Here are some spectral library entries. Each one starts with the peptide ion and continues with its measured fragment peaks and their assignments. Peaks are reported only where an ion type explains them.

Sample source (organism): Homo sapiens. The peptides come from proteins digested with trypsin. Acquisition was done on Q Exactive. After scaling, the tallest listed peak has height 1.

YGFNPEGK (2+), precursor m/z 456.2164
(70.066) 0.282 (imm(P))
(84.045) 0.076 (imm(E-H2O))
(84.081) 0.149 (imm(K-NH3))
(120.081) 0.331 (imm(F))
(129.102) 0.115 (y1-H2O)
(136.076) 1.000 (imm(Y))
(193.097) 0.073 (a2)
(204.134) 0.134 (y2)
(221.092) 0.080 (b2)
(430.229) 0.281 (y4)
(544.272) 0.091 (y5)
(748.362) 0.103 (y7)
Reliability: confident

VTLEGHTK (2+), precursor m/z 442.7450
(72.081) 1.000 (imm(V))
(74.061) 0.068 (imm(T))
(84.081) 0.057 (imm(K-NH3))
(86.097) 0.224 (imm(L/I))
(110.071) 0.073 (imm(H))
(129.102) 0.039 (y1-H2O)
(167.093) 0.026 (internal GH-CO)
(173.128) 0.251 (a2)
(183.113) 0.063 (b2-H2O)
(187.144) 0.112 (internal TL-CO)
(195.088) 0.032 (internal GH)
(201.123) 0.128 (b2)
(215.139) 0.037 (internal TL)
(239.114) 0.029 (internal HT)
(248.161) 0.034 (y2)
(296.136) 0.036 (internal GHT)
(367.210) 0.029 (y3-H2O)
(385.220) 0.039 (y3)
(424.230) 0.043 (y4-H2O)
(437.214) 0.030 (internal LEGH)
(553.273) 0.059 (y5-H2O)
(571.283) 0.172 (y5)
(666.362) 0.052 (y6-H2O)
(684.367) 0.171 (y6)
(767.403) 0.038 (y7-H2O)
(785.416) 0.099 (y7)
Reliability: confident